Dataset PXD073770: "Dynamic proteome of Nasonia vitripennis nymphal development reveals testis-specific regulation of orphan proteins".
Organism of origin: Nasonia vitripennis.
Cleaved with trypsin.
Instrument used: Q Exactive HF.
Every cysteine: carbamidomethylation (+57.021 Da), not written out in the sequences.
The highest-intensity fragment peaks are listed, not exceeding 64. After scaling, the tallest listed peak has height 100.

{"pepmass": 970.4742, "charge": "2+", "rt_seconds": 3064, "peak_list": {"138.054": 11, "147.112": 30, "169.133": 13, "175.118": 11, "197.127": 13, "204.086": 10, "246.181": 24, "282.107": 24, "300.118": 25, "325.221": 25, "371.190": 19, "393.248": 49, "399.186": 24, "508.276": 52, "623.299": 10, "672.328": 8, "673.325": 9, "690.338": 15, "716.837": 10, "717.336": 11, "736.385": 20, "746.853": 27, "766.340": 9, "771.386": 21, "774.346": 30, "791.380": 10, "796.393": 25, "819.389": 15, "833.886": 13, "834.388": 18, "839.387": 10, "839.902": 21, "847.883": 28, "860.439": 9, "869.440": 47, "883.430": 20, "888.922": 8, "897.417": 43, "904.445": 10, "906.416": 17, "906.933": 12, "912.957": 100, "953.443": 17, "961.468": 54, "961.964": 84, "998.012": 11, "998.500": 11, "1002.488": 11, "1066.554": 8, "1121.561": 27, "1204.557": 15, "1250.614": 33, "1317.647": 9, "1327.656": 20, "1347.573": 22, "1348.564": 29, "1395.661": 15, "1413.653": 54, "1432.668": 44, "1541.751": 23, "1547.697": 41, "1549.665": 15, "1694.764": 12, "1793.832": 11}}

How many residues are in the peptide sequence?
17 residues in total.

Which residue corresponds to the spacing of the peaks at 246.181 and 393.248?
Between the peaks lies a gap of 147.067, matching phenylalanine (F), for which the residue mass is 147.068.

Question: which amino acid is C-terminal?
Lysine [K].

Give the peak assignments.
147.11 y_1 | 246.18 y_2 | 393.25 y_3 | 508.28 y_4 | 623.30 y_5 | 736.39 y_6 | 1121.56 y_10 | 1250.61 y_11 | 1413.65 y_12 | 1541.75 y_13 | 771.39 y_13(2+) | 869.44 y_15(2+) | 912.96 y_16(2+) | 300.12 b_3 | 399.19 b_4 | 690.34 b_6 | 819.39 b_7 | 1204.56 b_11 | 1317.65 b_12 | 1432.67 b_13 | 716.84 b_13(2+) | 1547.70 b_14 | 774.35 b_14(2+) | 1694.76 b_15 | 847.88 b_15(2+) | 1793.83 b_16 | 897.42 b_16(2+) | 834.39 y_7-NH3 | 1395.66 y_12-H2O | 860.44 y_15-H2O(2+) | 904.45 y_16-NH3(2+) | 282.11 b_3-H2O | 672.33 b_6-H2O | 673.33 b_6-NH3 | 371.19 a_4 | 961.47 prec-H2O(2+) | 961.96 prec-NH3(2+) | 169.13 int. PV-CO | 197.13 int. PV | 325.22 int. PVK | 717.34 b_13(2+) 13C

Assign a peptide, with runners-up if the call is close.
DSPVKYEGGRDLDDFVK
P(correct): 0.99

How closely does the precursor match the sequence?
Calculated m/z: 970.4734; error: +0.8 ppm.

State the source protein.
Protein disulfide-isomerase (A0A7M7G183), residues 455 to 471.